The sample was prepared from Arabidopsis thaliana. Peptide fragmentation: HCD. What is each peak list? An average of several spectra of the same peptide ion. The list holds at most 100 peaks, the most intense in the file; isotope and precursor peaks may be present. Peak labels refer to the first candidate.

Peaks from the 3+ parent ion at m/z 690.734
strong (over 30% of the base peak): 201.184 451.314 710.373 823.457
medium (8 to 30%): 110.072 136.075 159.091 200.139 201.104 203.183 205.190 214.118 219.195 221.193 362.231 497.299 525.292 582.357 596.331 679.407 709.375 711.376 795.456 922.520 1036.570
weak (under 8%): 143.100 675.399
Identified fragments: 451.314 [y1], 582.357 [y2], 679.407 [y3], 362.231 [b1], 525.292 [b2], 596.331 [b3], 710.373 [b4], 823.457 [b5], 922.520 [b6], 1036.570 [b7], 497.299 [a2], 795.456 [a5], 214.118 [int. VN], 136.075 [imm Y], 711.376 [b4 13C]
Candidates:
#1 (itraq8)-GYANLVNLIEPMK(itraq8) - 99%
Modified residues: an iTRAQ 8-plex tag on the N-terminus and an iTRAQ 8-plex tag on K13; Calculated monoisotopic mass: 2069.1805 Da; Stretches of unproven order: L8-E10